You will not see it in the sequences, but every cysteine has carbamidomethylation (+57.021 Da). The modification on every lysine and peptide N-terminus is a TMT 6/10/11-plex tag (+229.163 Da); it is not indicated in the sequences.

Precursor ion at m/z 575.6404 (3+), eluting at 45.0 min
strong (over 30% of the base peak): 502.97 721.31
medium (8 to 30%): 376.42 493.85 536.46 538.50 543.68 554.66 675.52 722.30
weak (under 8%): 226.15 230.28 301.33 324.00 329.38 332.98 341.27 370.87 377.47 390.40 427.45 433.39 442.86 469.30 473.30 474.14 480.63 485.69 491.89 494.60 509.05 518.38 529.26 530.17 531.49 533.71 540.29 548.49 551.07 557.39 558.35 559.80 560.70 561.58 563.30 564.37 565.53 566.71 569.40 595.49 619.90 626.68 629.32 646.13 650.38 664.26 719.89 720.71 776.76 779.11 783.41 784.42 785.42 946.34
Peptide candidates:
1. YTGVAPQDQCK (confident, 99%)
Modified residues: only the fixed ones | Precursor error: +1.4 ppm | Cleavages seen: 6 of 10 | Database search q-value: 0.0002 | Protein: A disintegrin and metalloproteinase with thrombospondin motifs 4 (ADAMTS4, O75173) | Species: Homo sapiens | Stretches of unproven order: Y1-V4, P6-Q7
Peak labels: y1 at 376.42 | y2 at 536.46 | y3 at 664.26 | y6++ at 502.97 | y7++ at 538.50 | b4 at 650.38 | b5 at 721.31 | b7 at 946.34 | b8++ at 531.49 | b9++ at 595.49 | b10++ at 675.52 | y6-H2O++ at 493.85 | y1 iso1 at 377.47 | b5 iso1 at 722.30

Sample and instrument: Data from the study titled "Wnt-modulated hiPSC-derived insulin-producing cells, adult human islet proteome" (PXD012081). The biological material was derived from Homo sapiens. The sample: run type: fraction series; material: hiPSC-derived pancreatic endocrine cells and adult pancreatic islets (mixed in TMT pool); extract: basic pH reversed-phase peptide fraction. The digesting enzyme was trypsin. Mass spectrometer: Orbitrap Fusion. Fragmentation method: CID. Low-resolution MS/MS; allow 0.5 m/z on fragment masses.